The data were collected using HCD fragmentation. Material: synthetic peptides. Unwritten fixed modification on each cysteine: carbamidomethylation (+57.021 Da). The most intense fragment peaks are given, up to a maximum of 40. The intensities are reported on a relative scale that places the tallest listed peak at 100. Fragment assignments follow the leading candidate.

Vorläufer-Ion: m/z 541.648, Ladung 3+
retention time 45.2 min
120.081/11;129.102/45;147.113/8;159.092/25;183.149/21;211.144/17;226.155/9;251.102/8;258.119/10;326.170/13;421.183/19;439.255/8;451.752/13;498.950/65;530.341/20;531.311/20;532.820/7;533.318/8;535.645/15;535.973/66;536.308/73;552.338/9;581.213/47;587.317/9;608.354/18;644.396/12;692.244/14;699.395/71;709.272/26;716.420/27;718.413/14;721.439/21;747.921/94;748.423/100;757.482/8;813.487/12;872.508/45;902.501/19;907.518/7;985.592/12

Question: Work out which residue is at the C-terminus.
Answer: Lysine, symbol K.

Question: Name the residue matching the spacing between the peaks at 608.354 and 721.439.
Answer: With a residue mass of 113.084, leucine or isoleucine (L/I) matches the gap of 113.085.

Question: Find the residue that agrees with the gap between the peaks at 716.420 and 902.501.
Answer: The gap amounts to 186.081; the matching residue is tryptophan (W) at residue mass 186.079.

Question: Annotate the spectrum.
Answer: y1 +K = 147.11 | y4 +NLR = 530.34 | y5 +W = 716.42 | y6 +W = 902.50 | y6++ = 451.75 | y10++ = 699.40 | y11++ +P = 747.92 | y11+++ = 498.95 | b2 +KP = 226.16 | b5 +PWV = 608.35 | b6 +I = 721.44 | b7 +W = 907.52 | y1-H2O = 129.10 | prec-H2O+++ = 535.65 | prec-NH3+++ = 535.97 | imm. W = 159.09 | prec-NH3+++ isotope = 536.31 | y11++ isotope = 748.42

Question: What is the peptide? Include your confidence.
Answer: KPPWVIWWNLRK - almost certain, 99%